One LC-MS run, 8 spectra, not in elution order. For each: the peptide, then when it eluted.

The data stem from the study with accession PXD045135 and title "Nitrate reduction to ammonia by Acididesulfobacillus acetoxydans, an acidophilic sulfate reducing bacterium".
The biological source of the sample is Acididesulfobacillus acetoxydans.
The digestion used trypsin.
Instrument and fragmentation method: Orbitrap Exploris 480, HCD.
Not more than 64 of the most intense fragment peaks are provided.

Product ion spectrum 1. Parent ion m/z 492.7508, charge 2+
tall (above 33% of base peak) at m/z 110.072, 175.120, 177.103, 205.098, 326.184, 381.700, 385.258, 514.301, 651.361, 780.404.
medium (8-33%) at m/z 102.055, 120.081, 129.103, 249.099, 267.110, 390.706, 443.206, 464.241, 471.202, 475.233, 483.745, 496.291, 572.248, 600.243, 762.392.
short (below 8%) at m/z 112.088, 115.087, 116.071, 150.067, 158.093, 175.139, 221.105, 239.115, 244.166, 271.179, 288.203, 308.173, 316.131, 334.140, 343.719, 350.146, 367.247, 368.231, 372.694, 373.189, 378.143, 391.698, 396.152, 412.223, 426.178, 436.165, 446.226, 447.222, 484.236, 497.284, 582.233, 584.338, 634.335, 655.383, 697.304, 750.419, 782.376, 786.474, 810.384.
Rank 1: GFEHEPLR
Match confidence: 99%
Interpreted peaks: E immonium (102.055); H immonium (110.072); R-NH3 immonium (112.088); F immonium (120.081); y1-NH3 (158.093); y1 (175.120); a2 (177.103); b2 (205.098); internal-EH-CO (239.115); internal-EH-H2O (249.099); internal-EH (267.110); y2-NH3 (271.179); y2 (288.203); b3-H2O (316.131); y5²⁺ (326.184); b3 (334.140); y3-H2O (367.247); y3-NH3 (368.231); internal-EHE-H2O (378.143); y6-H2O²⁺ (381.700); y3 (385.258); y6²⁺ (390.706); internal-EHE (396.152); a4 (443.206); y7²⁺ (464.241); b4 (471.202); precursor-H2O²⁺ (483.745); precursor-NH3²⁺ (484.236); y4-H2O (496.291); y4 (514.301); a5 (572.248); b5-H2O (582.233); b5 (600.243); y5-NH3 (634.335); y5 (651.361); b6 (697.304); y6-H2O (762.392); y6 (780.404); b7 (810.384)
Recorded at 10.1 min

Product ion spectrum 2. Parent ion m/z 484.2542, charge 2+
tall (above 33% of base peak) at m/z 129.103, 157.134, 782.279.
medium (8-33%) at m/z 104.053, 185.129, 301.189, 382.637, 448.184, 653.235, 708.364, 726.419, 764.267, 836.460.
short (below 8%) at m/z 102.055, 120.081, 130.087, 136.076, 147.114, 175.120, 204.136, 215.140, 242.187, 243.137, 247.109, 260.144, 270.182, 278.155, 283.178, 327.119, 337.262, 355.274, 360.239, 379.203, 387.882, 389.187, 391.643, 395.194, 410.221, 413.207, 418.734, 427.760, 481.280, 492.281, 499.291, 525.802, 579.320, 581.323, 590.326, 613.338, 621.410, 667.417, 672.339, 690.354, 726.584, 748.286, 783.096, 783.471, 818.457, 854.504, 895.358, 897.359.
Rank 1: MKESLTMK
Match confidence: 99%
Interpreted peaks: E immonium (102.055); M immonium (104.053); y1-H2O (129.103); y1-NH3 (130.087); y1 (147.114); b2 (260.144); y2 (278.155); y3 (379.203); b3 (389.187); y7-NH3²⁺ (410.221); y7²⁺ (418.734); y5 (579.320); b6-H2O (672.339); b6 (690.354); y6 (708.364); y7-H2O (818.457); y7 (836.460)
Probably co-isolated: LKLNPTPGK [z=2] - y2 (204.136); b2 (242.187); y3 (301.189); b3 (355.274); y5 (499.291); y6 (613.338); b6 (667.417); y7 (726.419)
Recorded at 9.2 min

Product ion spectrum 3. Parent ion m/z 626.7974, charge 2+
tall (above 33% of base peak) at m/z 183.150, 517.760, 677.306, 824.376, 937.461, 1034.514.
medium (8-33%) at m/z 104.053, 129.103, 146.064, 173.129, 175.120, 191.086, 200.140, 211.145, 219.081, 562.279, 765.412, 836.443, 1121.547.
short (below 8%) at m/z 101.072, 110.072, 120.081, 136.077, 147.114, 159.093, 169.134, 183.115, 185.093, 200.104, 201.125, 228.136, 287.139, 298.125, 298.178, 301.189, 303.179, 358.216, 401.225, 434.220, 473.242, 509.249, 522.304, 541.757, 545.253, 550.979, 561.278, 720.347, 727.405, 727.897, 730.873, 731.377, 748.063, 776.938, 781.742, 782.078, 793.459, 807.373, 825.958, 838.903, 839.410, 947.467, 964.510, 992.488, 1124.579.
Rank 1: MSPLFDQMQR
Match confidence: 99%
Interpreted peaks: Q immonium (101.072); M immonium (104.053); F immonium (120.081); y1 (175.120); internal-PL-CO (183.150); internal-SP (185.093); a2 (191.086); internal-PL (211.145); b2 (219.081); b3-H2O (298.125); internal-SPL (298.178); y2 (303.179); internal-PLF (358.216); y3 (434.220); internal-PLFD (473.242); y8-NH3²⁺ (509.249); y8²⁺ (517.760); y4-NH3 (545.253); y9²⁺ (561.278); y4 (562.279); y5 (677.306); y6 (824.376); y7 (937.461); y8 (1034.514); y9 (1121.547)
Recorded at 25.6 min

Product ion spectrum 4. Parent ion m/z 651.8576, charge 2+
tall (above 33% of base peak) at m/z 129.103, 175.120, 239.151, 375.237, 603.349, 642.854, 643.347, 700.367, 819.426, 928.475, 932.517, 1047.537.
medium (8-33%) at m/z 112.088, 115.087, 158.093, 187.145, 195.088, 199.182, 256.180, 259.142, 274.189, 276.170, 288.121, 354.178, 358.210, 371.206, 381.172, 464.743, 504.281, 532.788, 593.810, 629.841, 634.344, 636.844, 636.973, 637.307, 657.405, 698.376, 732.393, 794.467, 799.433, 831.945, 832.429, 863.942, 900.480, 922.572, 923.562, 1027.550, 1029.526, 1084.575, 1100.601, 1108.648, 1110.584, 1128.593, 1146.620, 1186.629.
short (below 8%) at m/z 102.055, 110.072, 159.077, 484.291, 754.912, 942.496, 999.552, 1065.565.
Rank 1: VRDLSEVEVTR
Match confidence: 99%
Interpreted peaks: E immonium (102.055); R-NH3 immonium (112.088); y1-NH3 (158.093); y1 (175.120); b2-NH3 (239.151); b2 (256.180); y2-NH3 (259.142); y2 (276.170); b3-NH3 (354.178); y3-NH3 (358.210); b3 (371.206); y3 (375.237); b8²⁺ (464.743); b4 (484.291); y4 (504.281); y10-NH3²⁺ (593.810); y5 (603.349); precursor-H2O²⁺ (642.854); precursor-NH3²⁺ (643.347); b6 (700.367); y6 (732.393); b7 (799.433); y7 (819.426); a8 (900.480); b8 (928.475); y8 (932.517); a9 (999.552); b9 (1027.550); y9-H2O (1029.526); y9 (1047.537); a10 (1100.601); b10-H2O (1110.584); b10 (1128.593)
Recorded at 14.2 min

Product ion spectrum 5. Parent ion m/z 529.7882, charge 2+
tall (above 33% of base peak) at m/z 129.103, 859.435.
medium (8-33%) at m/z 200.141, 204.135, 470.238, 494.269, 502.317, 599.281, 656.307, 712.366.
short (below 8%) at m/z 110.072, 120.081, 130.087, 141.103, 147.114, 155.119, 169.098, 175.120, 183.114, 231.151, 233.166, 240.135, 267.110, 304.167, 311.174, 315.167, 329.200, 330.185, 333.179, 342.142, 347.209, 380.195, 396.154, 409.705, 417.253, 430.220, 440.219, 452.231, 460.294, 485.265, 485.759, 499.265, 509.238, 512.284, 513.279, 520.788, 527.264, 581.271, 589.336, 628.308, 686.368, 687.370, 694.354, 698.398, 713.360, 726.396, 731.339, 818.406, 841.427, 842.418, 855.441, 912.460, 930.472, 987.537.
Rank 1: AKFLEHEGK
Match confidence: 99%
Interpreted peaks: H immonium (110.072); F immonium (120.081); y1-H2O (129.103); y1-NH3 (130.087); y1 (147.114); b2-NH3 (183.114); b2 (200.141); y2 (204.135); internal-EH (267.110); y3-H2O (315.167); b3-H2O (329.200); b3-NH3 (330.185); y3 (333.179); b3 (347.209); internal-LEH (380.195); internal-EHE (396.154); y7²⁺ (430.220); y4-H2O (452.231); b4 (460.294); y4 (470.238); y8-H2O²⁺ (485.265); y8-NH3²⁺ (485.759); y8²⁺ (494.269); internal-LEHE (509.238); precursor-H2O²⁺ (520.788); internal-FLEH (527.264); y5-H2O (581.271); b5 (589.336); y5 (599.281); y6-H2O (694.354); a6 (698.398); y6 (712.366); b6 (726.396); y7-H2O (841.427); b7 (855.441); y7 (859.435); b8 (912.460); y8 (987.537)
Recorded at 6.7 min

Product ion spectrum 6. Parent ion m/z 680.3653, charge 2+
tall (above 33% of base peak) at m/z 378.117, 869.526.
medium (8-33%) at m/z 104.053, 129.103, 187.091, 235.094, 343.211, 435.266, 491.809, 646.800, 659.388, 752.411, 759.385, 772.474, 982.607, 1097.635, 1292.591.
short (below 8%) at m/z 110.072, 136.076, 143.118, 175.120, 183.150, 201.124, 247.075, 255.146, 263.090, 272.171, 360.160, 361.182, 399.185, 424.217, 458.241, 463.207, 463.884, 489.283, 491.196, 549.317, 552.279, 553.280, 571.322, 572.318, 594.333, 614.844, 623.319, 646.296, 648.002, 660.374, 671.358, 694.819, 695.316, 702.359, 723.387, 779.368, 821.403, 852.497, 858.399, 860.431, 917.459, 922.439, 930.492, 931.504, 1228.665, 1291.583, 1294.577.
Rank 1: MMDLPLGIKGER
Match confidence: 99%
Interpreted peaks: M immonium (104.053); y1 (175.120); a2 (235.094); internal-MD (247.075); b2 (263.090); internal-MDL (360.160); y3 (361.182); b3 (378.117); y8²⁺ (435.266); a4 (463.207); y4 (489.283); b4 (491.196); y9²⁺ (491.809); y10²⁺ (549.317); y11²⁺ (614.844); y6 (659.388); precursor-H2O²⁺ (671.358); y7 (772.474); y8-NH3 (852.497); y8 (869.526); y9 (982.607); y10 (1097.635); y11 (1228.665)
Probably co-isolated: TRIHDTEHWDPPATGAGIGMIDAPR [z=4] - y2 (272.171); y3 (343.211); y4 (458.241); y5 (571.322); y7 (759.385); b10 (1291.583)
Recorded at 25.1 min

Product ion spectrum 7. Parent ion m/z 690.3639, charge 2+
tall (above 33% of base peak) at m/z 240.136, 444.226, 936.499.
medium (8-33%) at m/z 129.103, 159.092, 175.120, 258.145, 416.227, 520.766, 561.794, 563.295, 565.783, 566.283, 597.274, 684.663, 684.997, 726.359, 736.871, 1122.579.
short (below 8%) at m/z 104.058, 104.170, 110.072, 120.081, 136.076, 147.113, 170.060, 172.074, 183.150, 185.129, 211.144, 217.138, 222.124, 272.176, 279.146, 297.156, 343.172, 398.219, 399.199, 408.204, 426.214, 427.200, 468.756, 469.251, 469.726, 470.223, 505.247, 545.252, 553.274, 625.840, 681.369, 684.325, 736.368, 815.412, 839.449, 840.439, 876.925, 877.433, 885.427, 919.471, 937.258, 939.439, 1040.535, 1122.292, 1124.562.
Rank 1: EKWPLYFPGSR
Match confidence: 99%
Interpreted peaks: F immonium (120.081); Y immonium (136.076); W immonium (159.092); y1 (175.120); internal-PL-CO (183.150); internal-PL (211.144); b2-H2O (240.136); b2 (258.145); y4-H2O (398.219); y4-NH3 (399.199); y4 (416.227); b3-H2O (426.214); b3-NH3 (427.200); b3 (444.226); y8²⁺ (468.756); y9-NH3²⁺ (553.274); y9²⁺ (561.794); y5 (563.295); y10²⁺ (625.840); y6 (726.359); y7 (839.449); y8-NH3 (919.471); y8 (936.499); y9 (1122.579)
Recorded at 28.5 min

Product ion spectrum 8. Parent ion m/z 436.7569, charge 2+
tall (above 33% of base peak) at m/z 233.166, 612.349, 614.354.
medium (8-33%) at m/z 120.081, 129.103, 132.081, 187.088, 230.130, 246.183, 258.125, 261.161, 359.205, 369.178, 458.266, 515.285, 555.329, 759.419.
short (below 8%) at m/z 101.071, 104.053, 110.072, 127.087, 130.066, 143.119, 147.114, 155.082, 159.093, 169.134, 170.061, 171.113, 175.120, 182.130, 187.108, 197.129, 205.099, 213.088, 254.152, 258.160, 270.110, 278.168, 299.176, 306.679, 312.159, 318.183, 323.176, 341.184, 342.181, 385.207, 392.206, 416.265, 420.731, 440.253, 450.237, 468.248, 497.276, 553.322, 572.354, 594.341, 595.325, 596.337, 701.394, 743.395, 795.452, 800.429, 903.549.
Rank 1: IFGPVPSR
Match confidence: 99%
Interpreted peaks: F immonium (120.081); internal-GP-CO (127.087); internal-GP (155.082); internal-PV-CO (169.134); y1 (175.120); internal-PV (197.129); internal-FG (205.099); a2 (233.166); internal-GPV (254.152); b2 (261.161); y5²⁺ (278.168); y6²⁺ (306.679); b3 (318.183); y3-NH3 (342.181); y3 (359.205); y5 (555.329); y6-H2O (594.341); y6-NH3 (595.325); y6 (612.349); y7 (759.419)
Probably co-isolated: AWVGPDVK [z=2] - y1 (147.114); y2 (246.183); b2 (258.125); y4 (458.266); y5 (515.285); y6 (614.354); y7 (800.429)
Recorded at 17.0 min